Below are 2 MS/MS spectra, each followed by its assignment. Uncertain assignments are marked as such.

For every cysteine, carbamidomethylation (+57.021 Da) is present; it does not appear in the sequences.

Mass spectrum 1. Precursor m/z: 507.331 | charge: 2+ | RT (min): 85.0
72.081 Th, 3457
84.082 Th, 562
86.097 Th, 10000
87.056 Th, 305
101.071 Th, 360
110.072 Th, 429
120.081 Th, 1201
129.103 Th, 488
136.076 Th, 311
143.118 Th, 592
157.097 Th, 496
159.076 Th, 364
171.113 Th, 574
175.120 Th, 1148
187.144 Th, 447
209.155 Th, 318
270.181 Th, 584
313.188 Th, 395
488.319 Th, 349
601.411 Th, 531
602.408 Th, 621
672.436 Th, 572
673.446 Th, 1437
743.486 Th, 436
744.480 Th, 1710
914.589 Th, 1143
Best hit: VGLAALLLSR picked at isotope +1
Certainty: 90%
Could also be: VVAATKLRR (5%)
Formula: C46H85N13O12 | Precursor neutral mass: 1012.647 Da (M+1 peak)
Peak assignments, assuming the first:
y1: 175.120
y4: 488.319
y5: 601.411
y6: 672.436
y7: 743.486
b2: 157.097
b3: 270.181
a2: 129.103
internal GL-CO: 143.118
internal GL: 171.113
internal GLAA: 313.188
imm V: 72.081
imm L/I: 86.097

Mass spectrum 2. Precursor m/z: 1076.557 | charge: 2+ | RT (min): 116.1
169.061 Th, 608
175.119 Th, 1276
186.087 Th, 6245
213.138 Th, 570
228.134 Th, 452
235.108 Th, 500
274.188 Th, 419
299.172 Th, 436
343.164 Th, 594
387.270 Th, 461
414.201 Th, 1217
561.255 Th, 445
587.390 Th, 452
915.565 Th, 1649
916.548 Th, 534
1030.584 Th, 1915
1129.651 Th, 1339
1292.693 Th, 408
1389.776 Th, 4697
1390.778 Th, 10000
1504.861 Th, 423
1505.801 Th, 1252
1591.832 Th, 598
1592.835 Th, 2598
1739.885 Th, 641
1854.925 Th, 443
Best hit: ANIDFSDPYVDSLQSLLVR
Certainty: 65%
Could also be: ANLDFSDPYVDSLQSLLVR (20%)
Precursor neutral mass: 2151.099 Da
Peak assignments, assuming the first:
y1: 175.119
y2: 274.188
y3: 387.270
y5: 587.390
y8: 915.565
y9: 1030.584
y10: 1129.651
y12: 1389.776
y14: 1591.832
b2: 186.087
b3: 299.172
b4: 414.201
b2-NH3: 169.061
internal NI: 228.134
internal FS: 235.108
internal NID: 343.164

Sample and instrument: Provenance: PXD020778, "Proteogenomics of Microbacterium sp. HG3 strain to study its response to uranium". The sample was sourced from Microbacterium sp. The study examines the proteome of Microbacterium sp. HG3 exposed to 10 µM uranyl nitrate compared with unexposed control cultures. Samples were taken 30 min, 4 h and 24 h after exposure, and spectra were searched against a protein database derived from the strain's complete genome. For digestion, trypsin was used. The instrument was Q Exactive HF.